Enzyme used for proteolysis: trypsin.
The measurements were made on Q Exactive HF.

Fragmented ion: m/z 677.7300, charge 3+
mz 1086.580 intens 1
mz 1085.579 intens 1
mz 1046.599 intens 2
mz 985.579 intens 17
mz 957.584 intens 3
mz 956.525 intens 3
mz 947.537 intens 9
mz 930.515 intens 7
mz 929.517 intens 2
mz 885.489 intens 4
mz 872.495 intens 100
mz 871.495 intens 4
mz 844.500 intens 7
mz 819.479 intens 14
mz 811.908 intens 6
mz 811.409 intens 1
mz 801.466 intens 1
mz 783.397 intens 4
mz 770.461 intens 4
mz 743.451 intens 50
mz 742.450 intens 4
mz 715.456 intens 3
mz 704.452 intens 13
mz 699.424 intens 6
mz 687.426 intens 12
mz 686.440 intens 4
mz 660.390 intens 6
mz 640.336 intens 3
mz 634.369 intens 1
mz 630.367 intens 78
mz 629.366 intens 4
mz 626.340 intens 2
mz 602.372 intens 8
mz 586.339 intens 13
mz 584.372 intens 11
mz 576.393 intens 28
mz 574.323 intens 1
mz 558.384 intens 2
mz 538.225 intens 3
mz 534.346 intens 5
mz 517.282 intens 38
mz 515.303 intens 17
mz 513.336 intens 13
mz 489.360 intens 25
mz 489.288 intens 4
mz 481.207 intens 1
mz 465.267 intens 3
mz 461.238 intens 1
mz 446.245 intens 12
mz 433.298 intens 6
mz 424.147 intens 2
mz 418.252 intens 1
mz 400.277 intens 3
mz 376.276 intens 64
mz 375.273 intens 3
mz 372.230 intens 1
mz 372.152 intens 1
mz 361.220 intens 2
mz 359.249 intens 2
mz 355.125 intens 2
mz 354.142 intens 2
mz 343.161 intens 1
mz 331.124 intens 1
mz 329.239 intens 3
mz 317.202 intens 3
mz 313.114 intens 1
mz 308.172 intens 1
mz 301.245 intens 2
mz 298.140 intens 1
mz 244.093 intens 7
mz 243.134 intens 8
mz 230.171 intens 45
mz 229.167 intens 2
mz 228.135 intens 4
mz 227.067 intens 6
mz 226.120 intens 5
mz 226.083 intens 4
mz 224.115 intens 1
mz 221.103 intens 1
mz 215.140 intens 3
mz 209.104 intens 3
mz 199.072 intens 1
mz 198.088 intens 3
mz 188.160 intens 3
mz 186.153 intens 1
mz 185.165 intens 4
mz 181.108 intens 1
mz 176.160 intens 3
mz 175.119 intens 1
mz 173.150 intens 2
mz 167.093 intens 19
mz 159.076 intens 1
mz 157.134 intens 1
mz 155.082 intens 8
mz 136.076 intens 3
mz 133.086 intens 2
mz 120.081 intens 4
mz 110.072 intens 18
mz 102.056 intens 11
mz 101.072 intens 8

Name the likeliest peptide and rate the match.
(+229.16)-SEALLELVQDQSLK(+229.16)
Posterior probability: 99%

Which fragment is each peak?
- b6, 872.495
- b4, 630.367
- y1, 376.276
- b5, 743.451
- cleaved tag, 230.171
- b3, 517.282
- y3, 576.393
- y2, 489.360
- b7, 985.579
- y5, 819.479
- y4, 704.452
- b2, 446.245
- y4-NH3, 687.426
- Imm-E, 102.056
- y6, 947.537
- int LE, 243.134
- Imm-Q, 101.072
- a4, 602.372
- int QD, 244.093
- y6-NH3, 930.515
- a6, 844.500
- a3, 489.288
- y4-H2O, 686.440
- int VQ, 228.135
- b1, 317.202
- a5, 715.456
- a7, 957.584
- y6-H2O^2, 465.267
- int LE-CO, 215.140
- y1-NH3, 359.249
- y7, 1046.599
- y3-H2O, 558.384
- int DQS, 331.124
- int VQD, 343.161
- int QDQ, 372.152
- y5-H2O, 801.466
- int DQS-H2O, 313.114
- a2, 418.252

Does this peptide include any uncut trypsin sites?
None present.